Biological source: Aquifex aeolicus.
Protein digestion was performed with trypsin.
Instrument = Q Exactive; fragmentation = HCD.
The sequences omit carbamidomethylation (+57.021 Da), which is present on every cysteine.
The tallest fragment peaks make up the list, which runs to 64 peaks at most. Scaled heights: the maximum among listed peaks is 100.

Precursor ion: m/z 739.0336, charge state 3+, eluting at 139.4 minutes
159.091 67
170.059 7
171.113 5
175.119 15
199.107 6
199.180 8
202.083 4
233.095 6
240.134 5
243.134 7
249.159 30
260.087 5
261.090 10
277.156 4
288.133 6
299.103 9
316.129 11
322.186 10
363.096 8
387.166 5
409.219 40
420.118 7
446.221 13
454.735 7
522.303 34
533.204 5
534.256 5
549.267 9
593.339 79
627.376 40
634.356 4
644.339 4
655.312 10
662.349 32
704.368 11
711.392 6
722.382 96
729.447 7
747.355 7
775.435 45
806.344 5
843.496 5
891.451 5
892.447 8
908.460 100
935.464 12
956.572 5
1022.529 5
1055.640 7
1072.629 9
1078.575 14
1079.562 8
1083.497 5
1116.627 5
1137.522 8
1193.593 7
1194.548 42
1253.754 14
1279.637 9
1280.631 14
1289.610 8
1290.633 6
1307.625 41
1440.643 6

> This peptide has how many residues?
Length: 19 residues.

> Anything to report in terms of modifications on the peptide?
No, none to report.

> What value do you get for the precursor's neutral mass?
The expression (m/z − 1.00728) × 3 evaluates to 2214.079 Da.

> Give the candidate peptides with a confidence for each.
KGDTFLICSDGLWEALSFR, confident, 99%

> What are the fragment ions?
159.09 = imm. W, 171.11 = internal-GL, 175.12 = y1, 260.09 = internal-SDG, 288.13 = internal-WE-28, 316.13 = internal-WE, 322.19 = y2, 363.10 = internal-CSD, 387.17 = internal-WEA, 409.22 = y3, 420.12 = internal-CSDG, 446.22 = y7-17^2+, 454.74 = y7^2+, 522.30 = y4, 549.27 = b5, 593.34 = y5, 634.36 = a6, 644.34 = b6-18, 662.35 = b6, 704.37 = y6-18, 722.38 = y6, 747.36 = b13^2+, 775.44 = b7, 908.46 = y7, 935.46 = b8, 1078.58 = y9, 1137.52 = b10, 1193.59 = y10, 1194.55 = b11, 1279.64 = a12, 1280.63 = y11, 1289.61 = b12-18, 1307.63 = b12, 1440.64 = y12

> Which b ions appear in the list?
b5, b6, b7, b8, b10, b11, b12 and b13.

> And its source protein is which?
PPM-type phosphatase domain-containing protein (aq_933, O67075), residues 197 to 215.

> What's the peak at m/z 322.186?
You are looking at y2 at m/z 322.186, which corresponds to the last 2 residues (FR), charge 1+.

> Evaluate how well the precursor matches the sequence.
Since the calculated m/z is 739.0333, the error works out to +0.5 ppm.